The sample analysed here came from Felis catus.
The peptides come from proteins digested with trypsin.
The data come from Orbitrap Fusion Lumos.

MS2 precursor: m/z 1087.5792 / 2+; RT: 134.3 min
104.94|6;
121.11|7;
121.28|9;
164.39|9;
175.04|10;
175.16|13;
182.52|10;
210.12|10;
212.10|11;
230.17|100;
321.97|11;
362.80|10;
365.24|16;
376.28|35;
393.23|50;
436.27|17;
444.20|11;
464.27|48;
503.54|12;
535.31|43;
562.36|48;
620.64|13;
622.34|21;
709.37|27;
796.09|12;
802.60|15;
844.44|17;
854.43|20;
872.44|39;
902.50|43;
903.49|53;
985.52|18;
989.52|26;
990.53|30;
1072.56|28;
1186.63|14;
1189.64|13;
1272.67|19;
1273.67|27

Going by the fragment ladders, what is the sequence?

With m/z 1087.5792 and charge 2+, the precursor has a neutral mass of 2173.144 Da.

Start at 19.018 (water plus a proton) and follow the y series from the C-terminus:
y1 376.28: +357.26 = K(+229.16)
y2 562.36: +186.08 = W
y(n) 902.50: +340.14 = a stretch of undetermined residues
y(n) 989.52: +87.02 = S
y(n) 1189.64: +200.12 = a gap that could be L/I + S, or T + V
From: last y ion; to: whole peptide (MH+); difference: 984.51 = a stretch of undetermined residues

Beginning at a proton (1.007), read the b ions from the N-terminus:
b1 393.23: +392.22 = Y with the terminal +229.16
b2 464.27: +71.04 = A
b3 535.31: +71.04 = A
b4 622.34: +87.03 = S
b5 709.37: +87.03 = S
b6 872.44: +163.07 = Y
b7 985.52: +113.08 = L/I
b8 1072.56: +87.04 = S
b10 1272.67: +200.11 = a gap that could be L/I + S, or T + V

The complement of y 989.52 lies 113.08 from b 1072.56: L/I

Reading, N- to C-terminus: (tmt)-YAASSYLSLS{340.14}WK(tmt) (unresolved stretches are given as masses). Leu and Ile weigh the same, so both are written L.

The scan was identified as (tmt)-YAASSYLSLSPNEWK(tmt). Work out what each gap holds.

PNE weighs 340.138, for the gap of 340.14.
Whole peptide: calculated 2173.146 Da, measured 2173.144.

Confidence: 99%
Fragment matches: internal-PN at 212.10 | whole tag at 230.17 | a(1) at 365.24 | y(1) at 376.28 | b(1) at 393.23 | a(2) at 436.27 | b(2) at 464.27 | b(3) at 535.31 | y(2) at 562.36 | b(4) at 622.34 | b(5) at 709.37 | a(6) at 844.44 | b(6)-18 at 854.43 | b(6) at 872.44 | y(5) at 902.50 | b(7) at 985.52 | y(6) at 989.52 | y(6) 13C at 990.53 | b(8) at 1072.56 | y(8) at 1189.64 | b(10) at 1272.67 | b(10) 13C at 1273.67